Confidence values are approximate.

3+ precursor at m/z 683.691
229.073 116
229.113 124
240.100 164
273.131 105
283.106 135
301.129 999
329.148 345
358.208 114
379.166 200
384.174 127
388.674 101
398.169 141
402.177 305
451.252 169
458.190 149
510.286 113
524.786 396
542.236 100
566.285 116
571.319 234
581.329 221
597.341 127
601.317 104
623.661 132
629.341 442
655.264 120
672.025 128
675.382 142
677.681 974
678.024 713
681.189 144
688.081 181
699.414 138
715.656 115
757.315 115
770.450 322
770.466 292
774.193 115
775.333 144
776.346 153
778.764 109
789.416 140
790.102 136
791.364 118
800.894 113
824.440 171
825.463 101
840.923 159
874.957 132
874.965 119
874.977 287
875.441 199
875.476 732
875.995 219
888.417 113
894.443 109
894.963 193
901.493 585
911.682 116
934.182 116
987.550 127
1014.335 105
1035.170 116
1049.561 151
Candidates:
1. YHTSAQSILFMAKVNNPK, almost certain
Mods: none
Molecular formula: C92H145N25O26S
Theoretical neutral mass: 2048.0513 Da
Intensity explained: 51%
Order not fixed by the main ion series: Y1-H2, S4-S7, N16-K18
Peak annotations: [(273.131, "a2"), (301.129, "b2"), (358.208, "y3"), (379.166, "b7-18^2"), (384.174, "b3-18"), (402.177, "b3"), (451.252, "y8^2"), (524.786, "y9^2"), (542.236, "b5-18"), (566.285, "b10-17^2"), (571.319, "y5"), (581.329, "y10^2"), (677.681, "precursor-18^3"), (678.024, "precursor-17^3"), (699.414, "y6"), (757.315, "b7-18"), (770.450, "y7"), (775.333, "b7"), (789.416, "b14^2"), (824.440, "y15^2"), (874.977, "y16^2"), (888.417, "b8"), (894.443, "b16-18^2"), (901.493, "y8")]

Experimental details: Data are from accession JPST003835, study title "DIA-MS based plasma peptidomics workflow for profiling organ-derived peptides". organism=Mus musculus. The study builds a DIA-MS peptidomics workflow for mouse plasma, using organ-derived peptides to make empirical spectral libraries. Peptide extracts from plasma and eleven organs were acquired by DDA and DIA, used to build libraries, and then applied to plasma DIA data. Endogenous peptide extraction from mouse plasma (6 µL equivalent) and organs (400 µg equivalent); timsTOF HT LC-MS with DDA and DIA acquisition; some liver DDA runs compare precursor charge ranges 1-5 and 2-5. The peptides were measured without protease digestion. Instrument for these spectra: timsTOF HT.